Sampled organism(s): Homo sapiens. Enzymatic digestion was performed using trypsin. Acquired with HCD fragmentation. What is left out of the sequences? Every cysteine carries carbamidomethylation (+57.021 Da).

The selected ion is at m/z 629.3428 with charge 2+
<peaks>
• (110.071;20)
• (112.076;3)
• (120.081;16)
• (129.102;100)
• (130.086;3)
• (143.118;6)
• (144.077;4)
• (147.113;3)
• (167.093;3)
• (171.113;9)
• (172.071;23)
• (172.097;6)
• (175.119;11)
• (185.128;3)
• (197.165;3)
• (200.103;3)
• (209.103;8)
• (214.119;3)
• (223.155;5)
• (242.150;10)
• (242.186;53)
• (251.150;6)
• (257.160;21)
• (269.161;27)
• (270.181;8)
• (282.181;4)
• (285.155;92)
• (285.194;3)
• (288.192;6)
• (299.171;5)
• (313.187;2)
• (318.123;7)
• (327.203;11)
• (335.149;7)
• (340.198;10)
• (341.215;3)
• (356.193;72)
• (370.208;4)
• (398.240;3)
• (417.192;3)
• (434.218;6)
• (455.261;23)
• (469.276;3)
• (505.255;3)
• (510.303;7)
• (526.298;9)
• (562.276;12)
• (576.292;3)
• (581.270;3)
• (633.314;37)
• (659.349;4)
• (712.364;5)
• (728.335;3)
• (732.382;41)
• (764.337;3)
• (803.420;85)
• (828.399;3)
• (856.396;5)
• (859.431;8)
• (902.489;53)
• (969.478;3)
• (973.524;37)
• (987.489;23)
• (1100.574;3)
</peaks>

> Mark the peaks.
175.119 [y1]; 335.149 [y2]; 434.218 [y3]; 562.276 [y4]; 633.314 [y5]; 732.382 [y6]; 803.420 [y7]; 902.489 [y8]; 973.524 [y9]; 172.071 [b2]; 285.155 [b3]; 356.193 [b4]; 455.261 [b5]; 526.298 [b6]; 318.123 [y2-NH3]; 417.192 [y3-NH3]; 144.077 [a2]; 257.160 [a3]; 143.118 [internal AV-CO]; 171.113 [internal AV]; 185.128 [internal AL]; 200.103 [internal AQ]; 242.150 [internal AVA]; 270.181 [internal VAV]; 299.171 [internal VAQ]; 341.215 [internal AVAV]; 370.208 [internal AVAQ]; 398.240 [internal VAQV]

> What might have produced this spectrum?
(+43.01)-GALAVAVAQVCR
Probability: 0.99